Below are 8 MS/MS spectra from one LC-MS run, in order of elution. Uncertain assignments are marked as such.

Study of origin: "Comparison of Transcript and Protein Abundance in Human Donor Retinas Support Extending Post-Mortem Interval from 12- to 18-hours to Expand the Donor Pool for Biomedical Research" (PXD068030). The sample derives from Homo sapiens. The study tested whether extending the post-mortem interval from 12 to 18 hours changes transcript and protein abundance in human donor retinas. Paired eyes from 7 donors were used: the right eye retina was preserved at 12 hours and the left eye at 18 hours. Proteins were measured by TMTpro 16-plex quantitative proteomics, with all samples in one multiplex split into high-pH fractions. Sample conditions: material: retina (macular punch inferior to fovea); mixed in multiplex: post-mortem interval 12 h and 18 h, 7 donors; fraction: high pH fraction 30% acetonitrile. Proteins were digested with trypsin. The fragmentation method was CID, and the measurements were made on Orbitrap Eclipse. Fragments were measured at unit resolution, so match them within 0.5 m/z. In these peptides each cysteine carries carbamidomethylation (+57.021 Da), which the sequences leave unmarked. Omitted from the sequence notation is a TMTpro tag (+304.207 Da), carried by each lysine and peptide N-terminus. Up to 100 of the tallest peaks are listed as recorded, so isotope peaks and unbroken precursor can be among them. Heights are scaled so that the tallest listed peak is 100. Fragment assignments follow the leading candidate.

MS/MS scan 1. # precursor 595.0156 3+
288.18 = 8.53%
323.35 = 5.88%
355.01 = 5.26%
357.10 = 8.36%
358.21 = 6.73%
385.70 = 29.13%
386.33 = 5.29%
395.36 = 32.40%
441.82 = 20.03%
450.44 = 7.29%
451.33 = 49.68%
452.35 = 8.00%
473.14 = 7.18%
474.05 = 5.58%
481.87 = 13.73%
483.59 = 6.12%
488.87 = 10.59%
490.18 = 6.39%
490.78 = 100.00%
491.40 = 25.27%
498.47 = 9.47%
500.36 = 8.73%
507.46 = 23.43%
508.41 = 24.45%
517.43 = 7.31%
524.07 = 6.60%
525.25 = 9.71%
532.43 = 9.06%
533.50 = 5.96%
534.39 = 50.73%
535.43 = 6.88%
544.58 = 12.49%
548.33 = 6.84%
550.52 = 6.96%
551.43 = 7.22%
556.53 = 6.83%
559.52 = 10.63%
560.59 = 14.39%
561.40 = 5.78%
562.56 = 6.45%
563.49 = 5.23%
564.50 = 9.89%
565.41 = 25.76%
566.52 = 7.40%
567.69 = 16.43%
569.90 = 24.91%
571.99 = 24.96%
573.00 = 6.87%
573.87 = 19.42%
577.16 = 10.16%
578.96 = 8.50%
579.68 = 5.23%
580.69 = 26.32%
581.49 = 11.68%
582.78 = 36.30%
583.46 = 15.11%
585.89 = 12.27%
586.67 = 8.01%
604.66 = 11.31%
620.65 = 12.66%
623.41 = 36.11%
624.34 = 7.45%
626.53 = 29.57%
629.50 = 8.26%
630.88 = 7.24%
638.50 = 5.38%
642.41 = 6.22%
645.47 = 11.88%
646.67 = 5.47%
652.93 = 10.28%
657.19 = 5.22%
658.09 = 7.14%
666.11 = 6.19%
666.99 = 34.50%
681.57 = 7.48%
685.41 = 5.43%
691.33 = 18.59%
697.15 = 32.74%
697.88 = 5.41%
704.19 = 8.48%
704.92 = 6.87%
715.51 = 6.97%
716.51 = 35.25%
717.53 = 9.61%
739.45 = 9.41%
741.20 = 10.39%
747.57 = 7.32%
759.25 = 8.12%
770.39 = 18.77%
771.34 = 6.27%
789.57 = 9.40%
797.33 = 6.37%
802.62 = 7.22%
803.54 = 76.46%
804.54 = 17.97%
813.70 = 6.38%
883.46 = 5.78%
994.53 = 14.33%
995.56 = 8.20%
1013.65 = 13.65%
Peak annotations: 451.33 y1, 508.41 y2, 623.41 y3, 770.39 y4, 385.70 y4++, 490.78 y6++, 534.39 y7++, 569.90 y8++, 626.53 y9++, 532.43 b2, 645.47 b3, 716.51 b4, 803.54 b5, 1013.65 b7, 507.46 b7++, 666.99 b10++, 498.47 b7-H2O++, 571.99 b8-H2O++, 629.50 b9-H2O++, 452.35 y1 isotope, 624.34 y3 isotope, 646.67 b3 isotope, 717.53 b4 isotope, 771.34 y4 isotope, 804.54 b5 isotope
Rank 1: NILASPIM(ox)N(deam)GK
Match confidence: very high, 99%
Bond coverage: 8 of 10
Taxon: Homo sapiens
Neutral mass: 1782.025 Da

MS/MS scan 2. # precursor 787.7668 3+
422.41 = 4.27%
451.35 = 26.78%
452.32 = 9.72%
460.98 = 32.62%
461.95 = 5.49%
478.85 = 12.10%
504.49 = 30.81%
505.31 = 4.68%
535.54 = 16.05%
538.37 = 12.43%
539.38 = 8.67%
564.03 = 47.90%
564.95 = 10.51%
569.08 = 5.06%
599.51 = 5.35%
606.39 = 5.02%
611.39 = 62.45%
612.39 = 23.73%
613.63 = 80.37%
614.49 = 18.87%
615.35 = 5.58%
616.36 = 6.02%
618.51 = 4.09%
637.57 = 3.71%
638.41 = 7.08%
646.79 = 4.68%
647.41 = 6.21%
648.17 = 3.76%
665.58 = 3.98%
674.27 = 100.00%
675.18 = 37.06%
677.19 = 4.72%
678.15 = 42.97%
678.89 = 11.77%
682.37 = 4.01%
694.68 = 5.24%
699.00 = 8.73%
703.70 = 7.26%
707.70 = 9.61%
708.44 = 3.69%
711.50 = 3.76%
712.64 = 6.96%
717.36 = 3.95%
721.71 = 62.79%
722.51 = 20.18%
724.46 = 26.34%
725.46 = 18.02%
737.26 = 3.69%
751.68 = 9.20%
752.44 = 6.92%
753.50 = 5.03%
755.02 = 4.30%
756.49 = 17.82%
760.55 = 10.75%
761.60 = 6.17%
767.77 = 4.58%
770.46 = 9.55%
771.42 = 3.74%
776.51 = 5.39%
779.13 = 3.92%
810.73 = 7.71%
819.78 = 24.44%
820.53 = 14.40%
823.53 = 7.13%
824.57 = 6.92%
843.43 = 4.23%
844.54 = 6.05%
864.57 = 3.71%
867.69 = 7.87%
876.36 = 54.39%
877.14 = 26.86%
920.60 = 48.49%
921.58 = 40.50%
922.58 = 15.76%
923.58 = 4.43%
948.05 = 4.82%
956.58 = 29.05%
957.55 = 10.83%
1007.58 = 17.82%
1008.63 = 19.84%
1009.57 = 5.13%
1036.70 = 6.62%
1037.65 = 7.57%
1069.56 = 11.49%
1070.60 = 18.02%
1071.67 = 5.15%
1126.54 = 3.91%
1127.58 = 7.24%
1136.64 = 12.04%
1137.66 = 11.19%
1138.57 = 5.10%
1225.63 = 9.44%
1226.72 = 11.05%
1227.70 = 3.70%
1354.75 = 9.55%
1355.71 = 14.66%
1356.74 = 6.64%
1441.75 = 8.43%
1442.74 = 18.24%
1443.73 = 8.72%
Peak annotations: 451.35 y1, 611.39 y2, 724.46 y3, 823.53 y4, 920.60 y5, 460.98 y5++, 1007.58 y6, 504.49 y6++, 1136.64 y7, 569.08 y7++, 618.51 y8++, 843.43 b4, 956.58 b5, 1069.56 b6, 1126.54 b7, 564.03 b7++, 1225.63 b8, 613.63 b8++, 1354.75 b9, 678.15 b9++, 1441.75 b10, 721.71 b10++, 819.78 b12++, 876.36 b13++, 452.32 y1 isotope, 612.39 y2 isotope, 957.55 b5 isotope
Rank 1: SCQYILGVESPVICK
Match confidence: very high, 99%
Bond coverage: 11 of 14
Taxon: Homo sapiens
Neutral mass: 2360.279 Da

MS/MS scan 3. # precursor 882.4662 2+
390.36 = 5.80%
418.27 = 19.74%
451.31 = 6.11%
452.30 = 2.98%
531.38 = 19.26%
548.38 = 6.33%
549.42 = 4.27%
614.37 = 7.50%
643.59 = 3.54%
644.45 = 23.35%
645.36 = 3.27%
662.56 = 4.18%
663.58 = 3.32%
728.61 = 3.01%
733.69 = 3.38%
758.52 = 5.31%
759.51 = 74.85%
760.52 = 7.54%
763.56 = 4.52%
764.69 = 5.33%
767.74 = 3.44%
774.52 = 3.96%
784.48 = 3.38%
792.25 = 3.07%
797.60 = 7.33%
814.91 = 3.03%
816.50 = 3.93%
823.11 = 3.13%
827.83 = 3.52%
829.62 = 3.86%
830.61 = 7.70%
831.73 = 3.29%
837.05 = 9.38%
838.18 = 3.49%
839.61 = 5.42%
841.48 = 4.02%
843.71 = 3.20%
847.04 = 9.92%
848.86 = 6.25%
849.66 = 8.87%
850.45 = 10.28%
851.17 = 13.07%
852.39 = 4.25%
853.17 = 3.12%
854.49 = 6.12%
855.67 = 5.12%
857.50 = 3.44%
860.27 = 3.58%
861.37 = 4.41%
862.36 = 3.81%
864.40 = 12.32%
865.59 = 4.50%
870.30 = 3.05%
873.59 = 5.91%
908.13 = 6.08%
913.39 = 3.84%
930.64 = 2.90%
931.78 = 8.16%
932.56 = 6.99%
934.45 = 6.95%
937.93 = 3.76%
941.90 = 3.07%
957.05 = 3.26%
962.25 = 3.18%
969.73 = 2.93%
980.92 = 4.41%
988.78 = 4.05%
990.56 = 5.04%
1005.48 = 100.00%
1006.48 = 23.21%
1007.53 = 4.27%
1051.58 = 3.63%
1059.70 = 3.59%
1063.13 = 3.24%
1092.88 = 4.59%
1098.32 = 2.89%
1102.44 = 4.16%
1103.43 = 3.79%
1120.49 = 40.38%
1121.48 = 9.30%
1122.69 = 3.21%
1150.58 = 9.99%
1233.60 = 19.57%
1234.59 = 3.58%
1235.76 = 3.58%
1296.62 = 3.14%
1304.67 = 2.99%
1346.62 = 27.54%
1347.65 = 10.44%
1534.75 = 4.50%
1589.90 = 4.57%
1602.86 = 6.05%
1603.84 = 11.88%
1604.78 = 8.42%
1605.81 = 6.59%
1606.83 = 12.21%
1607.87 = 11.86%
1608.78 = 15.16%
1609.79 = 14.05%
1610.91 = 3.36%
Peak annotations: 614.37 y5, 934.45 y7, 1005.48 y8, 1120.49 y9, 1233.60 y10, 1346.62 y11, 418.27 b1, 531.38 b2, 644.45 b3, 759.51 b4, 830.61 b5, 990.56 b6, 1150.58 b7, 1304.67 b9, 1589.90 b11, 1102.44 y9-H2O, 390.36 a1, 645.36 b3 isotope, 760.52 b4 isotope, 831.73 b5 isotope, 1006.48 y8 isotope, 1121.48 y9 isotope, 1234.59 y10 isotope, 1347.65 y11 isotope
Rank 1: ILLN(deam)ACCPGWVR
Match confidence: very high, 99%
Bond coverage: 9 of 11
Taxon: Homo sapiens
Neutral mass: 1762.918 Da

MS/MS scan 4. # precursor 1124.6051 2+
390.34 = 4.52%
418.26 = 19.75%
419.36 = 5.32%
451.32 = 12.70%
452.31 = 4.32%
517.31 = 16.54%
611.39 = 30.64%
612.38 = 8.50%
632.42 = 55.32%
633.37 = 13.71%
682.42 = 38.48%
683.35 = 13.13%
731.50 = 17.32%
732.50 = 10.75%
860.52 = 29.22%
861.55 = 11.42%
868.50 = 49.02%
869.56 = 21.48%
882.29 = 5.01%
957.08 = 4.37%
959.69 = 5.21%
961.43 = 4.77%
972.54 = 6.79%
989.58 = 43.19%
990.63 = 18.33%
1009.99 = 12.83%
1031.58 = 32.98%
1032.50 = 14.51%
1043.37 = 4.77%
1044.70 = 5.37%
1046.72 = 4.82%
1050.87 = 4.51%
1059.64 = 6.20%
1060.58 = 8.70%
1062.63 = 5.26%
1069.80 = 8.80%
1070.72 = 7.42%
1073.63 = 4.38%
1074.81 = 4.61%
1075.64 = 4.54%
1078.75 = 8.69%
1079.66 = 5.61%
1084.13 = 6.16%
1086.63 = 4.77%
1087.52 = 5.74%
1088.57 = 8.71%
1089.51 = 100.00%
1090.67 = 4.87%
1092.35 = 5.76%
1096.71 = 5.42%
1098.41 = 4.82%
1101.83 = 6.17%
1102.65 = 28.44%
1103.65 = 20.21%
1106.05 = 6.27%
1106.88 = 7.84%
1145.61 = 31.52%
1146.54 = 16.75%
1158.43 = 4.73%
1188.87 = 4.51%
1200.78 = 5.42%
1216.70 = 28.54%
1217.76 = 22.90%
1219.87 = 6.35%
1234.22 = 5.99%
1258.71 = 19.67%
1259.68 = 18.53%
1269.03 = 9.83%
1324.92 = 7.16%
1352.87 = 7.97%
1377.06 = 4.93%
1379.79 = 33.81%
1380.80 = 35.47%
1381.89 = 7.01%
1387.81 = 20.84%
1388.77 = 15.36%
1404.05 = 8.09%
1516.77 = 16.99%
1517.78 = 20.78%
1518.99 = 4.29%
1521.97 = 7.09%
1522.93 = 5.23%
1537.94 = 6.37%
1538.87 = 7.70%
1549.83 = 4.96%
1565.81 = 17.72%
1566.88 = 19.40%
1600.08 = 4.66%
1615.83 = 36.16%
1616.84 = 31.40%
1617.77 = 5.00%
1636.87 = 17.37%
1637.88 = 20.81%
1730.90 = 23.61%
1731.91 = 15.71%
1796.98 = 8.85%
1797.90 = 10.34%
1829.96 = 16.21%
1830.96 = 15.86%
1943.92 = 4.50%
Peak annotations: 451.32 y1, 611.39 y2, 682.42 y3, 868.50 y4, 1031.58 y5, 1145.61 y6, 1258.71 y7, 1387.81 y8, 1516.77 y9, 1615.83 y10, 1730.90 y11, 1829.96 y12, 418.26 b1, 517.31 b2, 632.42 b3, 731.50 b4, 860.52 b5, 989.58 b6, 1102.65 b7, 1216.70 b8, 1379.79 b9, 1565.81 b10, 1636.87 b11, 1796.98 b12, 972.54 b6-NH3, 390.34 a1, 1537.94 a10, 419.36 b1 isotope, 452.31 y1 isotope, 612.38 y2 isotope, 633.37 b3 isotope, 683.35 y3 isotope, 732.50 b4 isotope, 861.55 b5 isotope, 869.56 y4 isotope, 990.63 b6 isotope, 1032.50 y5 isotope, 1103.65 b7 isotope, 1146.54 y6 isotope, 1217.76 b8 isotope, 1259.68 y7 isotope, 1380.80 b9 isotope, 1388.77 y8 isotope, 1566.88 b10 isotope, 1616.84 y10 isotope, 1637.88 b11 isotope, 1731.91 y11 isotope, 1797.90 b12 isotope, 1830.96 y12 isotope
Rank 1: LVDVEELNYWACK at M+1
Match confidence: very high, 99%
Bond coverage: 12 of 12
Taxon: Homo sapiens
Neutral mass: 2247.196 Da (M+1 peak)

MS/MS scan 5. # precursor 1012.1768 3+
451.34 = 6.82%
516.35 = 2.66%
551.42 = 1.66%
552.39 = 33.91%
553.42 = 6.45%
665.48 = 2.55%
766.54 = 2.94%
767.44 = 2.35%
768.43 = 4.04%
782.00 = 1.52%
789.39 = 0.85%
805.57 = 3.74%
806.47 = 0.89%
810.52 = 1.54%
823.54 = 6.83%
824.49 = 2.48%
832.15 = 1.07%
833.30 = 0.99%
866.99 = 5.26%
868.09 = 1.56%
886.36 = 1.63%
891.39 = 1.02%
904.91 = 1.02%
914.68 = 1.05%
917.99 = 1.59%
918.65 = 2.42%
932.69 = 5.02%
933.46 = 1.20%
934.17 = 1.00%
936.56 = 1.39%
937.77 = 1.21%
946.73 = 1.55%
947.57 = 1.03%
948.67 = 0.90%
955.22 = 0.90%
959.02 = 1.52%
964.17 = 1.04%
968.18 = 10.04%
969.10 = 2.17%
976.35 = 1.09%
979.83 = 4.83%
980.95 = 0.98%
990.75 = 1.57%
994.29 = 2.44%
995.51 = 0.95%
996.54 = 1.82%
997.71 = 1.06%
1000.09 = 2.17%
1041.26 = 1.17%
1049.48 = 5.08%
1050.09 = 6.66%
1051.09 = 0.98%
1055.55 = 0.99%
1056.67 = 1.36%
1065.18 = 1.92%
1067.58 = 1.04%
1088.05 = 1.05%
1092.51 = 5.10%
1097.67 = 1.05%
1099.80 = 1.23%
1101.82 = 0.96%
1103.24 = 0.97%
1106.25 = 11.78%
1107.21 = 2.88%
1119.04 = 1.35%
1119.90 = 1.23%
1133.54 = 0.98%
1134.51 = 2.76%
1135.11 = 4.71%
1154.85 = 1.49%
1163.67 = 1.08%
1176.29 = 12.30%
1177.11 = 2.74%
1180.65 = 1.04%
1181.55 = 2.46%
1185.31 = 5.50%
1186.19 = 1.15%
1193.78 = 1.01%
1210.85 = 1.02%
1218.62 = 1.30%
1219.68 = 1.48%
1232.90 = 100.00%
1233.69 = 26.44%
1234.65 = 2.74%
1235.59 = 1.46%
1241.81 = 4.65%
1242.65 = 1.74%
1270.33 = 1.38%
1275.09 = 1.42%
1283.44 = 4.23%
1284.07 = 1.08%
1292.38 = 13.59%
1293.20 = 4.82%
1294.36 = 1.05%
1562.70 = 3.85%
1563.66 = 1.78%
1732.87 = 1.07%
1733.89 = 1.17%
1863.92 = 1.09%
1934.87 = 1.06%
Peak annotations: 451.34 y1, 552.39 y2, 665.48 y3, 766.54 y4, 823.54 y5, 1562.70 b10, 866.99 b12++, 932.69 b13++, 968.18 b14++, 1049.48 b15++, 1106.25 b16++, 1134.51 b17++, 1185.31 b18++, 1241.81 b19++, 1292.38 b20++, 805.57 y5-H2O, 918.65 y6-H2O, 1176.29 b18-H2O++, 1232.90 b19-H2O++, 553.42 y2 isotope, 806.47 y5-H2O isotope, 824.49 y5 isotope, 1563.66 b10 isotope
Rank 1: TDFYDQCNDVGLMAYLGTITK at M+1
Match confidence: high, 85%
Bond coverage: 10 of 20
Taxon: Homo sapiens
Neutral mass: 3033.509 Da (M+1 peak)

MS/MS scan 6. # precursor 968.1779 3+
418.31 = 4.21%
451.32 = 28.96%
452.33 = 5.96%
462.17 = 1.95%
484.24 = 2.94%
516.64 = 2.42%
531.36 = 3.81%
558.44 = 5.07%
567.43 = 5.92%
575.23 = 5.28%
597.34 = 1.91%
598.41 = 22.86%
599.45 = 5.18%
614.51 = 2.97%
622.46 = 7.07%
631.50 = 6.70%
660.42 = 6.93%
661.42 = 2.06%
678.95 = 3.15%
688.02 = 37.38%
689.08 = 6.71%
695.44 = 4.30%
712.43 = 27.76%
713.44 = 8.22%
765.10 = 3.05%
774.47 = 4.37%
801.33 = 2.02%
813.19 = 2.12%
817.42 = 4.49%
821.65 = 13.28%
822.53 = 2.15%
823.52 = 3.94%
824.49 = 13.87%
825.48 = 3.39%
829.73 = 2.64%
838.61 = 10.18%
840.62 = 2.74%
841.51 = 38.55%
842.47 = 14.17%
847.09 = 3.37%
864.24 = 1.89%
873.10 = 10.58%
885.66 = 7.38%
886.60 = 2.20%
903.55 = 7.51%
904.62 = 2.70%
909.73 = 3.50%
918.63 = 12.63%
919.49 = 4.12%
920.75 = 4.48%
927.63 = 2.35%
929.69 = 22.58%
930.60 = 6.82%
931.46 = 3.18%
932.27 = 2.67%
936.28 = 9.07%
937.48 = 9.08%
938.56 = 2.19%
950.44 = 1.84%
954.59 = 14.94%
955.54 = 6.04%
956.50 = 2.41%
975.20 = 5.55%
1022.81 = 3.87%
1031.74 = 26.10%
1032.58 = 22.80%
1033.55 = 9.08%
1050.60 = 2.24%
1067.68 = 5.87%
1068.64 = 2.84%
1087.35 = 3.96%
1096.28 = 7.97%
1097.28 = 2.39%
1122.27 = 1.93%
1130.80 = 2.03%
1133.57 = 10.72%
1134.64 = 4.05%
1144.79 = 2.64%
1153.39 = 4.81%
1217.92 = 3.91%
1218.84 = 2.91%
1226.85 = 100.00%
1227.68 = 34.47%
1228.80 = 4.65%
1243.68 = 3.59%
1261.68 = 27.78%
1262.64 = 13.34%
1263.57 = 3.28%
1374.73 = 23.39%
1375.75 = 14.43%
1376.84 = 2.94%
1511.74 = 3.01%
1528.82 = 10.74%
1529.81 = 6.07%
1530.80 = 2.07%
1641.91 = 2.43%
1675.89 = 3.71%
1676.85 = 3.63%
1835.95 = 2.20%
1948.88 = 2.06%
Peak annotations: 451.32 y1, 598.41 y2, 712.43 y3, 841.51 y4, 954.59 y5, 1067.68 y6, 1227.68 y7, 1641.91 y11, 821.65 y11++, 936.28 y13++, 418.31 b1, 531.36 b2, 660.42 b3, 774.47 b4, 903.55 b5, 1133.57 b7, 1261.68 b8, 688.02 b9++, 1675.89 b12, 838.61 b12++, 1835.95 b13, 918.63 b13++, 1948.88 b14, 1031.74 b15++, 1226.85 b18++, 695.44 y3-NH3, 823.52 y4-H2O, 824.49 y4-NH3, 937.48 y5-NH3, 1050.60 y6-NH3, 1374.73 y8 or b9, 1528.82 y10 or b11, 452.33 y1 isotope, 599.45 y2 isotope, 661.42 b3 isotope, 713.44 y3 isotope, 825.48 y4-NH3 isotope, 842.47 y4 isotope, 904.62 b5 isotope, 938.56 y5-NH3 isotope, 955.54 y5 isotope, 1068.64 y6 isotope, 1134.64 b7 isotope, 1228.80 y7 isotope, 1262.64 b8 isotope, 1676.85 b12 isotope
Rank 1: LLENEETQIN(-nh3)GFCIIENFK
Match confidence: low, 60%
Neutral mass: 2901.512 Da

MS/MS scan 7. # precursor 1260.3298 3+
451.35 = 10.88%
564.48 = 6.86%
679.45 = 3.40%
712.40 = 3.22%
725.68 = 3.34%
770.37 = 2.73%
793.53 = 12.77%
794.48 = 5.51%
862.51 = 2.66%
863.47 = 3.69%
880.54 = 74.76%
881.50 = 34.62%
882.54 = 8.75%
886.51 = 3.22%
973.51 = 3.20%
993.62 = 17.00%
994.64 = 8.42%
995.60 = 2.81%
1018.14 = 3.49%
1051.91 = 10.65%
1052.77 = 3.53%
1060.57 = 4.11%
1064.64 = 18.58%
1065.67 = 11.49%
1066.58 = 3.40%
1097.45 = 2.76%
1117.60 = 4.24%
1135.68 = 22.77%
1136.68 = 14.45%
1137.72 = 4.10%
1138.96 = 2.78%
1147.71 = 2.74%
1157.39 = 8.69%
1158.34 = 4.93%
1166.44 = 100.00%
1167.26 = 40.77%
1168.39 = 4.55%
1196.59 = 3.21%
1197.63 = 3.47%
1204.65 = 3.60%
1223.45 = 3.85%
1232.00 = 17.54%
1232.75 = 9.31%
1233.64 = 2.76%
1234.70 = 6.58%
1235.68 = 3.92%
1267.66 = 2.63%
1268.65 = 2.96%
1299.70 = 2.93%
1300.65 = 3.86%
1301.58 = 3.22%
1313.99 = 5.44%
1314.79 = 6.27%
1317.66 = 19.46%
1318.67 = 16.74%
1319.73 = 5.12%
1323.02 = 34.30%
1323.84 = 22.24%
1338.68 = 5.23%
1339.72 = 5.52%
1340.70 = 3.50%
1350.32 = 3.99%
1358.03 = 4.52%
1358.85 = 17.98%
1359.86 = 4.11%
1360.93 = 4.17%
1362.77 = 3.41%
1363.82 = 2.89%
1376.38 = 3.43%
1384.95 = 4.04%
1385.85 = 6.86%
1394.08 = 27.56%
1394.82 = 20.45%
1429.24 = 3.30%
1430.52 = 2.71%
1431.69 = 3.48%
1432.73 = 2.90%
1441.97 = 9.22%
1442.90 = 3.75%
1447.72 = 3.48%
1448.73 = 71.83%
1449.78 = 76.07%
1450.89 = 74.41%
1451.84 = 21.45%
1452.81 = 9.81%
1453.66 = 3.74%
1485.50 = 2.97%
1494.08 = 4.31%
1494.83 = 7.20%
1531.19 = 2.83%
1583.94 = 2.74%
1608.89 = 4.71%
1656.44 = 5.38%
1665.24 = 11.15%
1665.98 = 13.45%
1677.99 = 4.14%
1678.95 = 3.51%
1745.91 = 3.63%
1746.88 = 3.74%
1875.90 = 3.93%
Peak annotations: 451.35 y1, 564.48 y2, 679.45 y3, 793.53 y4, 880.54 y5, 993.62 y6, 1064.64 y7, 1135.68 y8, 1234.70 y9, 1362.77 y10, 1449.78 y11, 1677.99 y13, 1166.44 y19++, 1232.00 y20++, 712.40 b3, 886.51 b5, 973.51 b6, 1060.57 b7, 1204.65 b9, 1317.66 b10, 1448.73 b11, 1745.91 b14, 1051.91 b17++, 1323.02 b22++, 1394.08 b24++, 1665.24 b29++, 862.51 y5-H2O, 863.47 y5-NH3, 1394.82 y24-H2O++, 1299.70 b10-H2O, 1300.65 b10-NH3, 1157.39 y19-H2O++ or b19-NH3++, 794.48 y4 isotope, 881.50 y5 isotope, 994.64 y6 isotope, 1065.67 y7 isotope, 1136.68 y8 isotope, 1235.68 y9 isotope, 1301.58 b10-NH3 isotope, 1318.67 b10 isotope, 1363.82 y10 isotope, 1450.89 y11 isotope, 1678.95 y13 isotope, 1746.88 b14 isotope
Rank 1: R(cit)SYSSSSGSLMPSLENLDLSQVAAISNDLK
Match confidence: high, 90%
Bond coverage: 20 of 29
Taxon: Homo sapiens
Neutral mass: 3777.968 Da

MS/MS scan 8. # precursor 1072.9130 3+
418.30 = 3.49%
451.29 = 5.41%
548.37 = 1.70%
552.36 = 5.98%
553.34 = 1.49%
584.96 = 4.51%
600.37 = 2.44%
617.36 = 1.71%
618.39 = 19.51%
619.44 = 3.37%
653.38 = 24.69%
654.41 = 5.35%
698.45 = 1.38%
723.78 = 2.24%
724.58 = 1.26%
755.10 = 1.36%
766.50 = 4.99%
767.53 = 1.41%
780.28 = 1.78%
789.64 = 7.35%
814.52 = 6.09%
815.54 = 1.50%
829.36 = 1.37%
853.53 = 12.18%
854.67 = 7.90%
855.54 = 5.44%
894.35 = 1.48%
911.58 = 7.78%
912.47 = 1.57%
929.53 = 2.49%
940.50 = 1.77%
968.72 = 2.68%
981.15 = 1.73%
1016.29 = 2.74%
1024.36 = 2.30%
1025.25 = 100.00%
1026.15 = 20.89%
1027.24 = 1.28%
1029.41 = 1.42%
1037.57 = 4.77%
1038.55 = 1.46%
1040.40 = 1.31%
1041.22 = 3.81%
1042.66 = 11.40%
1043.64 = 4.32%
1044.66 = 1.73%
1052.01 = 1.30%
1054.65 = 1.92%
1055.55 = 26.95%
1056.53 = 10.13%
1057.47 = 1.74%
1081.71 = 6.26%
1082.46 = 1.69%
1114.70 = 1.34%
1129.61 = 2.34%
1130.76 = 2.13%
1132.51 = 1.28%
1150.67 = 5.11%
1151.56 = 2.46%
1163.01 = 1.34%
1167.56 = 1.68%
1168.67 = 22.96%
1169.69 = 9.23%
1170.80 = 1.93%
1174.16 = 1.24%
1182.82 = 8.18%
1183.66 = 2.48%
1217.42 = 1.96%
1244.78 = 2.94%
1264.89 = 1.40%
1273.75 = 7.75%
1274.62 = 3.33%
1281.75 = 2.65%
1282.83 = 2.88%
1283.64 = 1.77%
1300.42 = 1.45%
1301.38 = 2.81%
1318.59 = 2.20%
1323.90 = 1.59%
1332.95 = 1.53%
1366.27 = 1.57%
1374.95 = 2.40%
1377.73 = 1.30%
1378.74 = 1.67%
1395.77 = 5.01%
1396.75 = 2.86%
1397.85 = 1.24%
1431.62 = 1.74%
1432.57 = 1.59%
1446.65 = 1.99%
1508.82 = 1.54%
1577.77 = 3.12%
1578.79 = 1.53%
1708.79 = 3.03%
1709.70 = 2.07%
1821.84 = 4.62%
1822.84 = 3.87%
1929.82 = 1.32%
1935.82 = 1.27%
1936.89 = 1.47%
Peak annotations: 451.29 y1, 552.36 y2, 653.38 y3, 766.50 y4, 853.53 y5, 1055.55 y7, 1168.67 y8, 584.96 y8++, 1281.75 y9, 1395.77 y10, 418.30 b1, 618.39 b3, 814.52 b5, 929.53 b6, 1042.66 b7, 1129.61 b8, 1244.78 b9, 1577.77 b12, 789.64 b12++, 1708.79 b13, 1821.84 b14, 968.72 b15++, 1025.25 b16++, 1081.71 b17++, 1182.82 b19++, 1282.83 b21++, 1037.57 y7-H2O, 1150.67 y8-H2O, 600.37 b3-H2O, 1273.75 b21-H2O++, 553.34 y2 isotope, 619.44 b3 isotope, 654.41 y3 isotope, 767.53 y4 isotope, 815.54 b5 isotope, 854.67 y5 isotope, 1038.55 y7-H2O isotope, 1043.64 b7 isotope, 1056.53 y7 isotope, 1151.56 y8-H2O isotope, 1169.69 y8 isotope, 1396.75 y10 isotope, 1578.79 b12 isotope, 1709.70 b13 isotope, 1822.84 b14 isotope
Rank 1: ISIPVDISDSDMMLNIIN(deam)SSITTK
Match confidence: very high, 98%
Bond coverage: 18 of 23
Taxon: Homo sapiens
Neutral mass: 3215.717 Da